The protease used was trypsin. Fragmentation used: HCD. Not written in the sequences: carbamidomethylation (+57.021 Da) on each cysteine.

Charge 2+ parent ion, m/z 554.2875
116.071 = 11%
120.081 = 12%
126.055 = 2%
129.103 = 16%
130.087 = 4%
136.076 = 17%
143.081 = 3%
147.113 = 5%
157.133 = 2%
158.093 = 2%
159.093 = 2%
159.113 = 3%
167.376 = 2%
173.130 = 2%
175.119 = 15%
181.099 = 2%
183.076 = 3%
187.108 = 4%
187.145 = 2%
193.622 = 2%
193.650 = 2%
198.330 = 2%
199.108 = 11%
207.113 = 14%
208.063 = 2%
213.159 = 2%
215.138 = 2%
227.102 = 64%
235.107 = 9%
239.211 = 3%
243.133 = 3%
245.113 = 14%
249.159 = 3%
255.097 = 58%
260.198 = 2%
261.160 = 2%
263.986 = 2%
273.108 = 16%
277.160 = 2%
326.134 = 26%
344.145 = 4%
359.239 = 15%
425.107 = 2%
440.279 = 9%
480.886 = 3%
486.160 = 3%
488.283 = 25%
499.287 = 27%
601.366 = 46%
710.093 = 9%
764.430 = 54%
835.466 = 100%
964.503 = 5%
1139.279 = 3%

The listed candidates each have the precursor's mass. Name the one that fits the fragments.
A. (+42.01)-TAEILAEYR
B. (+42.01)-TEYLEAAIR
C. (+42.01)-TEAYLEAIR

C

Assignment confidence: 0.99
Ion assignments:
mz,ion
835.466,y7
255.097,b2-H2O
764.430,y6
601.366,y5
326.134,b3-H2O
488.283,y4
136.076,imm(Y)
273.108,b2
175.119,y1
359.239,y3
245.113,a2
207.113,int. AY-CO
116.071,a1
235.107,int. AY
964.503,y8
344.145,b3
243.133,int. LE
215.138,int. LE-CO
158.093,y1-NH3